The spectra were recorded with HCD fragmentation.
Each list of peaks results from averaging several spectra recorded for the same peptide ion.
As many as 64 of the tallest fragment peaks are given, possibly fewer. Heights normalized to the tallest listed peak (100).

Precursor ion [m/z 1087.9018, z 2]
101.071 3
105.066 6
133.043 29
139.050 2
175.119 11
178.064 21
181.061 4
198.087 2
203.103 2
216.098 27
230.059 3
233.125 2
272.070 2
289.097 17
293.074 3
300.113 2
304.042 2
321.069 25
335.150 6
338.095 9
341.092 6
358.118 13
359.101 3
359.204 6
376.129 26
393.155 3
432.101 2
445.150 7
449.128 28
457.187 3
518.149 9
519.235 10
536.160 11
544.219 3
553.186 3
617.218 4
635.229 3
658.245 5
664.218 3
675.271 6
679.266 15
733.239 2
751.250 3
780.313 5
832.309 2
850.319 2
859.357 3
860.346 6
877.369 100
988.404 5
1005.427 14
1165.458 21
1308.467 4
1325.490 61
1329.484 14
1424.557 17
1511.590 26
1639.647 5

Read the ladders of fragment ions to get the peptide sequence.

The precursor ion (m/z 1087.9018, charge 2+) has a neutral mass of 2173.789 Da.

With water plus a proton (19.018) as the starting point, the y ladder from the C-terminus reads:
y2 203.103: +184.085 = possibly P + S (order not shown)
y3 359.204: +156.101 = R
y ion 519.235: +160.031 = possibly C + G (order not shown)
y ion 679.266: +160.031 = possibly C + G (order not shown)
y ion 780.313: +101.047 = T
y ion 877.369: +97.056 = P
y ion 1005.427: +128.058 = Q
y ion 1165.458: +160.031 = possibly C + G (order not shown)
y ion 1325.490: +160.032 = possibly C + G (order not shown)
y ion 1424.557: +99.067 = V
y ion 1511.590: +87.033 = S
y ion 1639.647: +128.057 = Q
Remainder from the last y ion to MH+: 535.15 = a gap of unknown composition

b ions, from the N-terminus, starting at a proton (1.007):
b2 216.098: +215.091 = possibly N + T, or Q + S (order not shown)
b ion 376.129: +160.031 = possibly C + G (order not shown)
b ion 536.160: +160.031 = possibly C + G (order not shown)
b ion 664.218: +128.058 = Q
b ion 751.250: +87.032 = S
b ion 850.319: +99.069 = V

The steps fix <215.091><160.031><160.031>QSV<160.032><160.031>QPT<160.031><160.031>R<184.085>, where a mass stands for residues that they leave open.

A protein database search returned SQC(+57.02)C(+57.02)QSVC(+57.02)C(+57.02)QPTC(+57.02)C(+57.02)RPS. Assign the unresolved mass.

SQ weighs 215.091, for the gap of 215.091.
C(+57.02) weighs 160.031, for the gap of 160.031.
C(+57.02) weighs 160.031, for the gap of 160.031.
C(+57.02) weighs 160.031, for the gap of 160.032.
C(+57.02) weighs 160.031, for the gap of 160.031.
C(+57.02) weighs 160.031, for the gap of 160.031.
C(+57.02) weighs 160.031, for the gap of 160.031.
PS weighs 184.085, for the gap of 184.085.
Whole peptide: calculated 2173.789 Da, measured 2173.789.

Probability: 99%
Fragment matches: 877.37: y7; 1325.49: y10; 133.04: Imm-C(cam); 449.13: internal QC(+57.02)C(+57.02); 216.10: b2; 1511.59: y12; 376.13: b3; 321.07: internal C(+57.02)C(+57.02); 1165.46: y9; 289.10: internal QC(+57.02); 1424.56: y11; 679.27: y5; 1005.43: y8; 358.12: b3-H2O; 536.16: b4; 519.24: y4; 518.15: b4-H2O; 675.27: internal PTC(+57.02)C(+57.02)R; 359.20: y3; 860.35: y7-NH3; 988.40: y8-NH3; 1639.65: y13; 780.31: y6; 1308.47: y10-NH3; 859.36: y7-H2O; 293.07: internal C(+57.02)C(+57.02)-CO; 751.25: b6; 101.07: Imm-Q; 359.10: b3-NH3; 664.22: b5; 203.10: y2; 832.31: b7-H2O; 733.24: b6-H2O; 198.09: b2-H2O; 850.32: b7